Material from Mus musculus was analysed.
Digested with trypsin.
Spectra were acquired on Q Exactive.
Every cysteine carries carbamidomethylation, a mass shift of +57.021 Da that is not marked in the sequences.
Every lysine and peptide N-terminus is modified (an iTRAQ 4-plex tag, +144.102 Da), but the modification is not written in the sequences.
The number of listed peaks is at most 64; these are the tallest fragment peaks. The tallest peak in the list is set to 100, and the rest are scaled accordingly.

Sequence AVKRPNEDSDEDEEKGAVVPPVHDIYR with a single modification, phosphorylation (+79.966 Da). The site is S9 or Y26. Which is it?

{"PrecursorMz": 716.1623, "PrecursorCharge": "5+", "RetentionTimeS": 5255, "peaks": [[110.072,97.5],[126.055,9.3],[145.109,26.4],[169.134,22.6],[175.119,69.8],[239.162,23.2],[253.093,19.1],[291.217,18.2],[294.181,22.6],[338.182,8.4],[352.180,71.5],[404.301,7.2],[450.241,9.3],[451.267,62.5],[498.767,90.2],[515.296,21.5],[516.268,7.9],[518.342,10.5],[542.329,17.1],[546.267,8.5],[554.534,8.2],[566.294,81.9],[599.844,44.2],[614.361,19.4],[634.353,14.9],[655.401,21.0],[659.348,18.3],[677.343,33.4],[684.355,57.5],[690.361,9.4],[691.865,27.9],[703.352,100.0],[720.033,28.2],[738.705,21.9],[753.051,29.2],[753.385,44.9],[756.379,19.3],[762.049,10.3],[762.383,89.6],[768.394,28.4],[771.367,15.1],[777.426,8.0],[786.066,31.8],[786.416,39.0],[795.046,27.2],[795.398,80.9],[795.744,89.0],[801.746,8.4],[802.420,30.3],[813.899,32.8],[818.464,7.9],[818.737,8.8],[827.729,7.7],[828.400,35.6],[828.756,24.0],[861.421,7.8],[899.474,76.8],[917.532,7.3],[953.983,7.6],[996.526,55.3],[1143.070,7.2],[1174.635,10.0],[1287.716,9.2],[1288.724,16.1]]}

Fits S9, not Y26: y8++ at 498.767, y4+ at 566.294 and y5+ at 703.352. The site turns out to be S9: AVKRPNEDS(ph)DEDEEKGAVVPPVHDIYR.

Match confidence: confident
Fragment assignments:
703.352	y5+
110.072	imm(H)
498.767	y8++
566.294	y4+
899.474	y7+
352.180	y5++
175.119	y1+
451.267	y3+
996.526	y8+
599.844	b8++
813.899	b12-H3PO4++
802.420	y6+
691.865	b10-H3PO4++
795.046	b17+++
145.109	intact tag
294.181	int. VPP
253.093	int. HD
659.348	int. PPVHDI
542.329	b7++
771.367	b16+++
634.353	b9-H3PO4++
450.241	y7++
546.267	int. PPVHD
338.182	y2+
1143.070	b17-H3PO4++
Further peaks fit a co-eluting peptide: IGAEVYHNLK, 2+, precursor 716.41. Ions: y1+ 291.217, y2+ 404.301, b4+ 515.296, y3+ 518.342, b5+ 614.361, y4+ 655.401, b6+ 777.426, y5+ 818.464, y6+ 917.532, y9+ 1174.635